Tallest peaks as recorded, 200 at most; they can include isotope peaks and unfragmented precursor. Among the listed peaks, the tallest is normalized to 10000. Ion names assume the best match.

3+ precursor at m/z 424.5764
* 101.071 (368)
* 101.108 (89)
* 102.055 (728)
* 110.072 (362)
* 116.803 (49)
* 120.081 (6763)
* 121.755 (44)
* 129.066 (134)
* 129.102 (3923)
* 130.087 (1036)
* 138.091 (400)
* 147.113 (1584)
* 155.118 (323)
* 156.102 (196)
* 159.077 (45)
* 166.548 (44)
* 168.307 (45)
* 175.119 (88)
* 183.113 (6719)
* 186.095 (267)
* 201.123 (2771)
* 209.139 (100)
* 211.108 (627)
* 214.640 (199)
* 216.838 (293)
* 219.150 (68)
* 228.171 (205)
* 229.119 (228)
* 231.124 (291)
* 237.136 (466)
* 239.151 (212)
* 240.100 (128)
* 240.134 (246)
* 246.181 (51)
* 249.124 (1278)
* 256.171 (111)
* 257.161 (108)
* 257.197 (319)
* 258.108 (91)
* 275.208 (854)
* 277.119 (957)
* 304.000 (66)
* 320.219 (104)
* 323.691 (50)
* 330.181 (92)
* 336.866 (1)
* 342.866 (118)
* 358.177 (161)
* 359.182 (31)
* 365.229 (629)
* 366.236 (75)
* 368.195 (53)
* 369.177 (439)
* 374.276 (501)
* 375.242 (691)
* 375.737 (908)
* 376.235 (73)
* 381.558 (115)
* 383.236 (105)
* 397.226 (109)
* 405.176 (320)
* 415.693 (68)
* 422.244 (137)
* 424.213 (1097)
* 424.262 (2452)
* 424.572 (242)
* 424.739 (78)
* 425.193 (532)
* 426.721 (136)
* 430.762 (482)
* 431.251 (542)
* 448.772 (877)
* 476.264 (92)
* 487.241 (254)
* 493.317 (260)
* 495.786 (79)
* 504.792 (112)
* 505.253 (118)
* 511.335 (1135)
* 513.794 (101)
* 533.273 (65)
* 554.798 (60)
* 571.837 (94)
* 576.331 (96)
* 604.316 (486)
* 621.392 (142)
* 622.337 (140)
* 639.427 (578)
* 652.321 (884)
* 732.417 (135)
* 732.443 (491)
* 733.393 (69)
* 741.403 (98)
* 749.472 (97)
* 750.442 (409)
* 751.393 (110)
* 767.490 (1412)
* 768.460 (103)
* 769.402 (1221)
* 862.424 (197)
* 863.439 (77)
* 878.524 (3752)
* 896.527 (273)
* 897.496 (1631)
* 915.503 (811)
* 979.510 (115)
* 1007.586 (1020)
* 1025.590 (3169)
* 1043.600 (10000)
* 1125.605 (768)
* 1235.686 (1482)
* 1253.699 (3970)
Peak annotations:
m/z 101.07: Imm-Q
m/z 101.11: Imm-K
m/z 102.06: a1
m/z 110.07: Imm-H
m/z 120.08: Imm-F
m/z 129.10: y1-H2O
m/z 130.09: y1-NH3
m/z 147.11: y1
m/z 201.12: a2
m/z 209.14: int. HV-CO
m/z 211.11: b2-H2O
m/z 228.17: int. VK
m/z 229.12: b2
m/z 237.14: int. HV
m/z 240.10: int. EQ-H2O
m/z 249.12: int. FE-CO
m/z 256.17: y4^2+
m/z 257.16: int. QK
m/z 257.20: y2-H2O
m/z 258.11: int. EQ
m/z 275.21: y2
m/z 277.12: int. FE
m/z 320.22: y5^2+
m/z 358.18: b3-H2O
m/z 359.18: b3-H2O isotope
m/z 365.23: int. KHV
m/z 366.24: int. KHV isotope
m/z 374.28: y3
m/z 375.74: y6-NH3^2+
m/z 376.24: y6-NH3^2+ isotope
m/z 405.18: int. FEQ
m/z 424.57: precursor^3+
m/z 448.77: y7^2+
m/z 511.34: y4
m/z 513.79: y8-NH3^2+
m/z 533.27: int. FEQK
m/z 554.80: b9-NH3^2+
m/z 571.84: y9^2+
m/z 639.43: y5
m/z 767.49: y6
m/z 878.52: y7-H2O
m/z 896.53: y7
m/z 1025.59: y8-H2O
m/z 1043.60: y8
m/z 1125.61: b9
Proposed sequence: EVFEQKHVKK
Confidence in the match: high
Lower-ranked matches: none in contention
Chemical formula: C58H94N16O16 | Explained intensity: 60% | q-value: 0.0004 | From protein: Mitochondrial tRNA-specific 2-thiouridylase 1 (TRMU, O75648) | Protein's organism: Homo sapiens | Measured neutral mass: 1270.707 Da

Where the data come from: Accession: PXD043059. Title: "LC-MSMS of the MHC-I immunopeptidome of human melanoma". This sample is of Homo sapiens origin. Sample conditions: extract: MHC class I immunoprecipitated peptides. The samples were not digested with a protease. Mass spectrometer: orbitrap.